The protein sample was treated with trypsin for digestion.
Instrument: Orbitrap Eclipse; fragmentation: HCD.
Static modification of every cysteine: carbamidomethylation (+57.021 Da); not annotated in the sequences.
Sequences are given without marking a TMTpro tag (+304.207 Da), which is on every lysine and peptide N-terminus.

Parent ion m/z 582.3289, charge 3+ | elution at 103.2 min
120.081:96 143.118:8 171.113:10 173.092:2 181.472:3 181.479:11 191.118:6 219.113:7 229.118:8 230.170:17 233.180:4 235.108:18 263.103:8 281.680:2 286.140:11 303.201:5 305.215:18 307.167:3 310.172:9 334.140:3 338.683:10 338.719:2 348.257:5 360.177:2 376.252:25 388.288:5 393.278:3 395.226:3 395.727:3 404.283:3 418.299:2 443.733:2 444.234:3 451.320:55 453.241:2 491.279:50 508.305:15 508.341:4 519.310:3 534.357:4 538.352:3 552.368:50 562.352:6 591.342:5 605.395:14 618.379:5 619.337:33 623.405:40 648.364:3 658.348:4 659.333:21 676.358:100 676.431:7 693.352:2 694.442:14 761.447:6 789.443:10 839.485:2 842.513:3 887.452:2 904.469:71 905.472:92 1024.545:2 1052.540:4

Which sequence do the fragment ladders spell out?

The neutral mass is 1743.965 Da for the 3+ precursor at m/z 582.3289.

The y series goes from the C-terminus, and its starting value is water plus a proton (19.018):
y1 451.320: +432.302 = K(+304.21)
y2 552.368: +101.048 = T
y3 623.405: +71.037 = A
y4 694.442: +71.037 = A
From the last y ion up to MH+: 1050.53 = residues not identified by this step

b series, N-terminal end first, starting from the mass of a proton (1.007):
b1 376.252: +375.245 = A with the terminal +304.21
b2 491.279: +115.027 = D
b3 619.337: +128.058 = Q
b4 676.358: +57.021 = G
b5 789.443: +113.085 = L/I
b6 904.469: +115.026 = D

b 904.469 plus y 694.442 differs from the neutral mass plus two protons by 147.07 = F

ADQGLDFAATK, calculated mass 1743.965 Da, is the peptide that was matched. The steps do not tell L from I, so the letters chosen there are not shown by the ladders.

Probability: 99%
Annotated peaks: 120.081 imm. F; 143.118 GL-28 internal; 171.113 GL internal; 173.092 AT internal; 191.118 FA-28 internal; 219.113 FA internal; 229.118 LD internal; 235.108 DF-28 internal; 263.103 DF internal; 286.140 GLD internal; 303.201 y3-18^2; 305.215 intact tag; 334.140 DFA internal; 338.719 y4-18^2; 348.257 a1; 376.252 b1; 451.320 y1; 491.279 b2; 534.357 y2-18; 552.368 y2; 591.342 a3; 605.395 y3-18; 619.337 b3; 623.405 y3; 648.364 a4; 658.348 b4-18; 659.333 b4-17; 676.358 b4; 676.431 y4-18; 694.442 y4; 761.447 a5; 789.443 b5; 904.469 b6